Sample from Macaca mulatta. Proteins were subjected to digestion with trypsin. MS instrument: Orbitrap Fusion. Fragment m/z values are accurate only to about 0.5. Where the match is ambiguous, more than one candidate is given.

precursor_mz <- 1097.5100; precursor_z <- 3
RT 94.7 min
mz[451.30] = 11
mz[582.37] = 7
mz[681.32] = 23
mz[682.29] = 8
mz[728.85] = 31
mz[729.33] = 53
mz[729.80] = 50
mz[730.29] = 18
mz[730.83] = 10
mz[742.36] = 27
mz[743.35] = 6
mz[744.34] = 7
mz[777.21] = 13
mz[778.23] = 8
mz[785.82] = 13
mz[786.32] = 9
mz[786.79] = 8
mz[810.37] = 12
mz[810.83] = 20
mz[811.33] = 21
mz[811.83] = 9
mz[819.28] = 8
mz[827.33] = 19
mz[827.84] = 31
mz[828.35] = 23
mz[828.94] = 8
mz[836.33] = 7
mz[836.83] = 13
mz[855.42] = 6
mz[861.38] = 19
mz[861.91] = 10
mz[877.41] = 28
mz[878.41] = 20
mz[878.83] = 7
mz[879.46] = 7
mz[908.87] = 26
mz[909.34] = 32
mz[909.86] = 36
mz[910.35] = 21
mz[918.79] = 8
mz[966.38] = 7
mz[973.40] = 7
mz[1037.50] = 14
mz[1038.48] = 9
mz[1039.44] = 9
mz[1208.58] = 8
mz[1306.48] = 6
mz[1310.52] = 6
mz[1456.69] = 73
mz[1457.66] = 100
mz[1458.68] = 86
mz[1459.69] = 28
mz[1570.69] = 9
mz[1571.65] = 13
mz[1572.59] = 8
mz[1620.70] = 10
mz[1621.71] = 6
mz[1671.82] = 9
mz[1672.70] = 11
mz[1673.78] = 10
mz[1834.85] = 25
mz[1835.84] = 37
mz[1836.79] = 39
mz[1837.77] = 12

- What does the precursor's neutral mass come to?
  Result 3289.508 Da; calc: (m/z − 1.00728) × 3.

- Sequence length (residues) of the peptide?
  Residue count: 22.

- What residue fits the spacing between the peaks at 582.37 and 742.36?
  Gap: 159.99 | Match: cysteine (C) with carbamidomethylation | Residue mass: 160.03

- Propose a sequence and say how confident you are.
  1) (tmtpro)-DFNPVC(cam)GTDM(ox)ITYPNEC(cam)TLC(cam)MK(tmtpro) (very high, 99%)

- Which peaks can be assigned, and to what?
  451.30 is y1 | 582.37 is y2 | 742.36 is y3 | 855.42 is y4 | 1456.69 is y9 | 728.85 is y9++ | 810.83 is y10++ | 861.38 is y11++ | 681.32 is b3 | 877.41 is b5 | 1037.50 is b6 | 1310.52 is b9 | 1457.66 is b10 | 1570.69 is b11 | 785.82 is b11++ | 1671.82 is b12 | 836.83 is b12++ | 1834.85 is b13 | 966.38 is b14++ | 1039.44 is y14-H2O++ | 827.84 is b12-H2O++ | 682.29 is b3 isotope | 743.35 is y3 isotope | 878.41 is b5 isotope | 1038.48 is b6 isotope | 1458.68 is b10 isotope | 1672.70 is b12 isotope

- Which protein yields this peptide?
  Serine peptidase inhibitor, Kazal type 2 (SPINK2, A0A5F8AE39), residues 155 to 176; the same sequence is also encoded elsewhere (other genes: 1).